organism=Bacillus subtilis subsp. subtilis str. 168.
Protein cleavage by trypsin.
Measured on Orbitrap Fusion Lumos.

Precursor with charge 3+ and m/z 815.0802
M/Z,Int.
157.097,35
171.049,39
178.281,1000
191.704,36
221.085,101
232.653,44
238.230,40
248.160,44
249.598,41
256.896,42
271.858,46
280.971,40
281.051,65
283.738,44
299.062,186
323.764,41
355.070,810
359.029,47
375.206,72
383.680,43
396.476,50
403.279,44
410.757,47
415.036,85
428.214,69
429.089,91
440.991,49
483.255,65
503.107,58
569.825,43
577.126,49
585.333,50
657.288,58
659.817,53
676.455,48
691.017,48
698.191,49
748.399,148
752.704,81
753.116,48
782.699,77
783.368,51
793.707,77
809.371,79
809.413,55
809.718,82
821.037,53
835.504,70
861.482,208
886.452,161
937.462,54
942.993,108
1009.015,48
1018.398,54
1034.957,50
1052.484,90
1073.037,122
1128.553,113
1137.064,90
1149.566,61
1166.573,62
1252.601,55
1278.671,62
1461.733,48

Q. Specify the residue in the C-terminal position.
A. Lysine [K].

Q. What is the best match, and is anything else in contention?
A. AVQEMLGHADISTTQIYTHVTK (prob. 0.99)

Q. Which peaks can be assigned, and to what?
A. 248.160 y2, 428.214 b4, 585.333 y5, 748.399 y6, 783.368 b15-17^2, 809.413 parent-17^3, 861.482 y7, 886.452 y16^2, 937.462 b9, 942.993 y17^2, 1052.484 b10, 1073.037 y19^2, 1128.553 y20-17^2, 1137.064 y20^2, 1252.601 b12, 1278.671 y11